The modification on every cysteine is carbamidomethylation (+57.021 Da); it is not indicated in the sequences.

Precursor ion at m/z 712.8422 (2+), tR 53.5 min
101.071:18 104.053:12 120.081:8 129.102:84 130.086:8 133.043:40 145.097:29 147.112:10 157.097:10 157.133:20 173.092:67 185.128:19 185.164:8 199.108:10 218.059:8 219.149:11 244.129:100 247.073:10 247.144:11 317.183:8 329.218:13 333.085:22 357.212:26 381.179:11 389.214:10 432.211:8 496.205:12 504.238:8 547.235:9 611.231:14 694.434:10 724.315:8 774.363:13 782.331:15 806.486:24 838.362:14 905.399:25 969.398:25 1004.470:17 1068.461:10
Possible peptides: {"TAALVMNIDDM[Oxidation]SK": "99%"}
Chemical formula: C58H101N15O22S2 | Theoretical neutral mass: 1423.6687 Da | Mass error: +0.8 ppm | Backbone bonds with an ion: 10 of 12 | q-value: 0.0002 | Order not shown by the fragments: T1-A2, M11-S12
Fragment annotation: 244.129 (b3), 129.102 (y1-H2O), 173.092 (b2), 145.097 (a2), 357.212 (b4), 969.398 (y8), 905.399 (y8-CH4SO), 157.133 (int. AL-CO), 185.128 (int. AL), 1004.470 (y9-CH4SO), 838.362 (y7), 611.231 (y5), 329.218 (a4), 774.363 (y7-CH4SO), 496.205 (y4), 104.053 (immonium M), 381.179 (y3), 1068.461 (y9), 147.112 (y1), 547.235 (y5-CH4SO), 724.315 (y6), 130.086 (y1-NH3), 432.211 (y4-CH4SO), 317.183 (y3-CH4SO)

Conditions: Digestion: trypsin. The instrument in this experiment was Q Exactive HF; ions were fragmented by HCD.